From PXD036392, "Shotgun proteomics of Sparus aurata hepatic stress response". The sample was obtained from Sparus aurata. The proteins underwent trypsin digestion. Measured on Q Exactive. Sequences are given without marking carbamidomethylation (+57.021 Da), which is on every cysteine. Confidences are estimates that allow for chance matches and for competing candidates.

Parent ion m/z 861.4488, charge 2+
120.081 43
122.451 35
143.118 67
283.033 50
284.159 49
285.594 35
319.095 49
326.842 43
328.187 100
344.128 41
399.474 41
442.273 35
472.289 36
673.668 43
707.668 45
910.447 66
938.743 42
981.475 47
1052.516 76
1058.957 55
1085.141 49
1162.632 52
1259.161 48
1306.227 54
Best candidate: VLDVATAAAVNMAGQYK (prob. 0.90)
Mass error: +0.7 ppm; Share of listed intensity explained: 24%; Cleavages seen: 4 of 16; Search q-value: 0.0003; Protein's organism: Sparus aurata; Measured neutral mass: 1720.883 Da; Stretches of unproven order: V1-D3, V4-A7, V10-K17
Assignments: 910.447 [y8], 981.475 [y9], 1052.516 [y10], 328.187 [b3]